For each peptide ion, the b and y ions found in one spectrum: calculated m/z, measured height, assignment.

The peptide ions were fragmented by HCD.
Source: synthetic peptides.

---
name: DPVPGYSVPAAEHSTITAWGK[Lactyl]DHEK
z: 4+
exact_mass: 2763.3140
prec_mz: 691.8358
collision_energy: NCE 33
moz: [147.113, 207.111, 213.087, 276.155, 312.155, 364.682, 393.193, 409.208, 413.214, 466.230, 486.233, 521.751, 528.241, 572.275, 629.293, 650.650, 679.341, 683.673, 716.325, 722.857, 728.357, 785.379, 791.386, 815.393, 818.396, 855.908, 873.410, 891.426, 897.439, 926.945, 971.458, 975.471, 1025.005, 1042.495, 1068.521, 1143.543, 1150.053, 1178.564, 1256.627, 1357.675, 1444.707, 1581.766, 1710.808, 1781.845, 1949.935]
RelativeIntensity: [11, 1, 66, 7, 42, 2, 5, 2, 18, 1, 39, 2, 10, 2, 1, 8, 2, 1, 3, 3, 7, 54, 9, 4, 4, 4, 4, 11, 2, 6, 32, 100, 8, 20, 14, 34, 6, 13, 10, 11, 16, 6, 2, 2, 2]
ann: ["y1", "y3 2+", "b2", "y2", "b3", "y5 2+", "y6 2+", "b4", "y3", "b5", "y7 2+", "y8 2+", "y4", "y9 2+", "b6", "y17 3+", "y11 2+", "y18 3+", "b7", "y12 2+", "y5", "y6", "y13 2+", "b8", "y22 3+", "y14 2+", "b24 3+", "y15 2+", "b18 2+", "y16 2+", "y7", "y17 2+", "y18 2+", "y8", "y19 2+", "y9", "y20 2+", "y21 2+", "y10", "y11", "y12", "y13", "y14", "y15", "y17"]

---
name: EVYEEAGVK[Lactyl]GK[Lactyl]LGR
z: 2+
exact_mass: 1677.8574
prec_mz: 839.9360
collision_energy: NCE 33
moz: [175.119, 229.118, 232.140, 345.224, 521.224, 545.341, 602.362, 802.478, 901.547, 958.568, 1029.605, 1158.648, 1287.690, 1450.754]
RelativeIntensity: [81, 41, 21, 16, 13, 13, 69, 65, 21, 100, 67, 62, 25, 22]
ann: ["y1", "b2", "y2", "y3", "b4", "y4", "y5", "y6", "y7", "y8", "y9", "y10", "y11", "y12"]

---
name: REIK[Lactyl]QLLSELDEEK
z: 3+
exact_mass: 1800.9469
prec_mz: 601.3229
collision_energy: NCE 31
moz: [147.113, 203.103, 276.155, 286.151, 300.179, 364.208, 399.235, 405.198, 420.751, 520.225, 599.351, 633.309, 702.367, 727.410, 762.352, 840.494, 849.384, 962.468, 1075.552]
RelativeIntensity: [80, 12, 37, 5, 81, 94, 13, 32, 16, 31, 34, 19, 3, 100, 13, 32, 83, 81, 7]
ann: ["y1", "y3 2+", "y2", "b2", "b4 2+", "b5 2+", "b3", "y3", "b6 2+", "y4", "b4", "y5", "y11 2+", "b5", "y6", "b6", "y7", "y8", "y9"]

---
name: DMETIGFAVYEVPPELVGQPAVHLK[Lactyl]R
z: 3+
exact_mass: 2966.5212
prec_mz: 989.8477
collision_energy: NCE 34
moz: [175.119, 247.075, 313.193, 375.235, 376.117, 398.245, 446.772, 477.165, 488.319, 539.312, 588.846, 590.249, 625.378, 645.388, 647.271, 709.909, 724.446, 758.436, 794.339, 795.484, 806.962, 856.496, 865.376, 892.536, 964.444, 1002.549, 1020.595, 1077.616, 1087.602, 1176.685, 1189.647, 1289.769, 1296.713, 1418.811, 1515.864, 1612.917, 1711.985, 1841.028]
RelativeIntensity: [7, 16, 1, 3, 10, 1, 2, 11, 3, 1, 1, 1, 9, 1, 3, 1, 2, 8, 2, 2, 100, 3, 2, 35, 1, 2, 5, 28, 1, 13, 1, 7, 1, 3, 15, 56, 3, 1]
ann: ["y1", "b2", "y4 2+", "y2", "b3", "y6 2+", "y7 2+", "b4", "y3", "y9 2+", "y10 2+", "b5", "y4", "y11 2+", "b6", "y12 2+", "y5", "y13 2+", "b7", "y6", "y14 2+", "y15 2+", "b8", "y7", "b9", "y17 2+", "y8", "y9", "y19 2+", "y10", "y21 2+", "y11", "y23 2+", "y12", "y13", "y14", "y15", "y16"]

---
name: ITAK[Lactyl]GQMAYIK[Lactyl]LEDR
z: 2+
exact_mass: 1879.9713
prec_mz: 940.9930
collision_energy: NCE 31
moz: [175.119, 215.139, 286.176, 290.146, 419.188, 437.229, 486.292, 518.760, 532.273, 543.314, 671.372, 732.389, 796.424, 798.409, 833.927, 845.473, 873.450, 884.451, 1008.536, 1036.513, 1079.573, 1149.597, 1210.614, 1338.672, 1395.694, 1591.840, 1595.810, 1666.847, 1767.895]
RelativeIntensity: [71, 27, 3, 32, 28, 4, 23, 4, 52, 3, 11, 61, 1, 3, 2, 34, 5, 1, 65, 7, 64, 2, 79, 17, 100, 1, 12, 5, 1]
ann: ["y1", "b2", "b3", "y2", "y3", "b8 2+", "b4", "b9 2+", "y4", "b5", "b6", "y5", "b13 2+", "y12 2+", "y13 2+", "y6", "b8", "y14 2+", "y7", "b9", "y8", "b10", "y9", "y10", "y11", "b13", "y12", "y13", "y14"]

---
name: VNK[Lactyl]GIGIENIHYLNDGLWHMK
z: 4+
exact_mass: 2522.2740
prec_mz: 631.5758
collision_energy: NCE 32
moz: [139.076, 147.113, 208.110, 214.119, 278.153, 296.146, 301.149, 357.691, 377.727, 386.202, 414.235, 415.212, 443.716, 471.256, 500.737, 584.340, 590.619, 601.292, 624.341, 628.314, 638.811, 641.362, 647.321, 704.023, 705.872, 714.376, 749.383, 754.446, 762.414, 763.882, 770.728, 771.397, 820.904, 885.425, 886.424, 941.967, 970.478, 997.531, 1000.467, 1027.020, 1055.531, 1113.551, 1276.614, 1413.673, 1526.757]
RelativeIntensity: [1, 58, 1, 45, 29, 5, 25, 7, 3, 27, 70, 69, 3, 7, 15, 3, 6, 78, 16, 7, 6, 14, 19, 6, 2, 10, 9, 9, 2, 17, 11, 37, 20, 33, 63, 12, 100, 2, 27, 15, 30, 20, 27, 20, 5]
ann: ["y3 3+", "y1", "y3 2+", "b2", "y2", "y7 3+", "y4 2+", "y5 2+", "b7 2+", "y6 2+", "b3", "y3", "y7 2+", "b4", "y8 2+", "b5", "y14 3+", "y4", "b11 2+", "y15 3+", "y10 2+", "b6", "y16 3+", "y18 3+", "b12 2+", "y5", "b19 3+", "b7", "b13 2+", "y12 2+", "y19 3+", "y6", "y13 2+", "y14 2+", "y7", "y15 2+", "y16 2+", "b9", "y8", "y17 2+", "y18 2+", "y9", "y10", "y11", "y12"]

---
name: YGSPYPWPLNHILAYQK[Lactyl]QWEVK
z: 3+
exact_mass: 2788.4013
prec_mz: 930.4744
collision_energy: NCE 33
moz: [147.113, 221.092, 246.181, 308.124, 375.224, 405.177, 561.303, 568.240, 689.362, 889.478, 970.025, 1017.536, 1111.591, 1180.600, 1193.123, 1241.650, 1251.637, 1364.721, 1477.805, 1614.864, 1939.044]
RelativeIntensity: [41, 75, 43, 32, 15, 23, 52, 18, 28, 30, 100, 26, 52, 48, 13, 12, 58, 100, 24, 14, 12]
ann: ["y1", "b2", "y2", "b3", "y3", "b4", "y4", "b5", "y5", "y6", "y15 2+", "y7", "y17 2+", "y8", "y18 2+", "y19 2+", "y9", "y10", "y11", "y12", "y15"]

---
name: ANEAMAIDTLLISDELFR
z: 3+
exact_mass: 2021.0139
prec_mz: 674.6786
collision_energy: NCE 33
moz: [175.119, 186.087, 315.130, 322.187, 386.167, 435.271, 440.232, 517.208, 564.314, 588.245, 679.341, 701.329, 766.373, 816.356, 879.457, 917.403, 992.541, 1030.487, 1105.625, 1206.673, 1321.700, 1434.784]
RelativeIntensity: [17, 17, 14, 11, 8, 10, 2, 8, 29, 10, 24, 8, 100, 4, 77, 9, 41, 3, 5, 2, 7, 2]
ann: ["y1", "b2", "b3", "y2", "b4", "y3", "y7 2+", "b5", "y4", "b6", "y5", "b7", "y6", "b8", "y7", "b9", "y8", "b10", "y9", "y10", "y11", "y12"]

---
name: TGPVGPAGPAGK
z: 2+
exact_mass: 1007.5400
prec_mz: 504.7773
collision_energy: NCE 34
moz: [147.113, 159.076, 204.134, 256.129, 275.171, 355.198, 372.224, 377.216, 637.330]
RelativeIntensity: [38, 100, 3, 2, 3, 5, 4, 7, 3]
ann: ["y1", "b2", "y2", "b3", "y3", "b4", "y4", "y9 2+", "b8"]

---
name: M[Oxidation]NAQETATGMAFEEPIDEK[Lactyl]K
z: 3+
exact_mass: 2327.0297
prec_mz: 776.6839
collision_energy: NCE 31
moz: [147.113, 262.086, 333.123, 347.229, 352.695, 401.221, 461.181, 476.271, 530.264, 590.224, 591.298, 691.272, 704.383, 733.348, 762.309, 801.435, 819.390, 863.356, 920.378, 930.478, 998.464, 1051.418, 1059.520, 1122.455, 1206.589, 1277.626, 1408.667]
RelativeIntensity: [17, 12, 7, 40, 2, 43, 9, 13, 1, 9, 39, 3, 4, 5, 5, 100, 2, 3, 9, 30, 1, 11, 25, 10, 14, 1, 2]
ann: ["y1", "b2", "b3", "y2", "y5 2+", "y6 2+", "b4", "y3", "y8 2+", "b5", "y4", "b6", "y5", "y12 2+", "b7", "y6", "y14 2+", "b8", "b9", "y7", "y17 2+", "b10", "y8", "b11", "y9", "y10", "y11"]

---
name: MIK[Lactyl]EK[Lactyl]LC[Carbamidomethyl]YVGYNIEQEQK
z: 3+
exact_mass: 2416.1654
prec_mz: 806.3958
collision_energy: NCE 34
moz: [147.113, 245.132, 275.171, 387.703, 387.707, 404.214, 444.249, 445.248, 532.273, 574.291, 661.315, 774.399, 774.407, 887.491, 888.442, 1051.505, 1108.527, 1207.595, 1370.659]
RelativeIntensity: [21, 7, 12, 11, 11, 11, 14, 32, 24, 21, 45, 80, 80, 42, 41, 28, 100, 29, 8]
ann: ["y1", "b2", "y2", "y6 2+", "b5 2+", "y3", "b6 2+", "b3", "y4", "b4", "y5", "y6", "b5", "b6", "y7", "y8", "y9", "y10", "y11"]

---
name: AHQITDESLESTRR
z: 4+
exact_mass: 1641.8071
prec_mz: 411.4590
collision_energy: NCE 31
moz: [175.119, 209.103, 216.638, 254.480, 260.154, 276.150, 324.675, 331.220, 333.664, 337.162, 381.217, 424.733, 432.268, 450.246, 489.254, 498.243, 519.300, 524.597, 546.768, 551.294, 597.291, 648.342, 666.321, 795.363]
RelativeIntensity: [41, 30, 1, 2, 12, 43, 20, 1, 3, 30, 38, 75, 1, 32, 57, 2, 5, 1, 100, 4, 15, 4, 11, 1]
ann: ["y1", "b2", "y3 2+", "y6 3+", "y4 2+", "b5 2+", "y5 2+", "y2", "b6 2+", "b3", "y6 2+", "y7 2+", "y3", "b4", "y8 2+", "b9 2+", "y4", "y13 3+", "y9 2+", "b5", "y10 2+", "y5", "b6", "b7"]

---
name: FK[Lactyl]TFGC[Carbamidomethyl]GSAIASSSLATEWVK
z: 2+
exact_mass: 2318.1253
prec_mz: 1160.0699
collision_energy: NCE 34
moz: [147.113, 246.181, 348.192, 432.261, 449.239, 561.303, 653.329, 662.351, 733.388, 933.504, 1020.536, 1107.568, 1178.605, 1291.689, 1362.726, 1449.758, 1506.780, 1723.832]
RelativeIntensity: [43, 28, 100, 41, 99, 40, 18, 40, 51, 18, 51, 68, 93, 31, 37, 18, 34, 17]
ann: ["y1", "y2", "b2", "y3", "b3", "y4", "b5", "y5", "y6", "y8", "y9", "y10", "y11", "y12", "y13", "y14", "y15", "y17"]

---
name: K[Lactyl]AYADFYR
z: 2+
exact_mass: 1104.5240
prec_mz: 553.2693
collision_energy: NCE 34
moz: [175.119, 272.160, 338.182, 435.224, 485.251, 506.261, 600.278, 621.288, 671.315, 768.356, 834.378, 905.415]
RelativeIntensity: [10, 21, 3, 14, 29, 1, 14, 1, 31, 1, 100, 51]
ann: ["y1", "b2", "y2", "b3", "y3", "b4", "y4", "b5", "y5", "b6", "y6", "y7"]